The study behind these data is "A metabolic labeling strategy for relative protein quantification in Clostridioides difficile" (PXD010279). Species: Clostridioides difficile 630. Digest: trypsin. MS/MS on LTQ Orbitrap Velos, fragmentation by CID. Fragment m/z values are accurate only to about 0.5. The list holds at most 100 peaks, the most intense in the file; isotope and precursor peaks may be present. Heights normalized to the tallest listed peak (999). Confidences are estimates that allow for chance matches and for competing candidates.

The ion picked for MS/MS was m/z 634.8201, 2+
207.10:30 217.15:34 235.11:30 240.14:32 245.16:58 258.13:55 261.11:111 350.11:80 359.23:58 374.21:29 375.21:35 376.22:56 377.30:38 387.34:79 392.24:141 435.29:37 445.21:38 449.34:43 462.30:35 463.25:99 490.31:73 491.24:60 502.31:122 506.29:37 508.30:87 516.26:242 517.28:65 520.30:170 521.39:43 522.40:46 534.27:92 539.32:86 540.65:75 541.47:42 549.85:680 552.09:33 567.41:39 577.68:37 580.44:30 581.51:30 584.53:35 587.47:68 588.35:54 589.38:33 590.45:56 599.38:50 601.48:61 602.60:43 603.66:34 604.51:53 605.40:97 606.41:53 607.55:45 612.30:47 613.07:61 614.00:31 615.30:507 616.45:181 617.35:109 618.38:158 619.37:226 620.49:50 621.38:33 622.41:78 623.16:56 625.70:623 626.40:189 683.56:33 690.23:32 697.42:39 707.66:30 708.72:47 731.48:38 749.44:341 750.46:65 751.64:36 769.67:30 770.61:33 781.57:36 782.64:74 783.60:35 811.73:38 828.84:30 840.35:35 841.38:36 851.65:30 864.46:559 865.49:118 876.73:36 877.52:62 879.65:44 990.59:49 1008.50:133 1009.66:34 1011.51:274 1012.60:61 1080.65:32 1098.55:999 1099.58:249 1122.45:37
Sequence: AVSFDIPFMNK
How sure: 0.99
PTMs: none
Elemental formula: C59H89N13O16S
Mass error: -1.1 ppm
Intensity explained: 63%
Source protein: Aspartate--ammonia ligase (asnA, Q183C9)
Measured neutral mass: 1267.626 Da
Residues whose order the peaks leave open: A1-V2, I6-P7, N10-K11
Assigned peaks: 261.11 -> y2+; 392.24 -> y3+; 539.32 -> y4+; 749.44 -> y6+; 864.46 -> y7+; 1011.51 -> y8+; 1098.55 -> y9+; 549.85 -> y9++; 258.13 -> b3+; 520.30 -> b5+; 877.52 -> b8+; 1008.50 -> b9+; 374.21 -> y3-H2O+; 618.38 -> y5-H2O+; 619.37 -> y5-NH3+; 1080.65 -> y9-H2O+; 240.14 -> b3-H2O+; 502.31 -> b5-H2O+; 615.30 -> b6-H2O+; 990.59 -> b9-H2O+; 605.40 -> a6+; 625.70 -> prec-H2O++; 521.39 -> b5+ 13C; 616.45 -> b6-H2O+ 13C; 620.49 -> y5-NH3+ 13C; 750.46 -> y6+ 13C; 865.49 -> y7+ 13C; 1009.66 -> b9+ 13C; 1012.60 -> y8+ 13C; 1099.58 -> y9+ 13C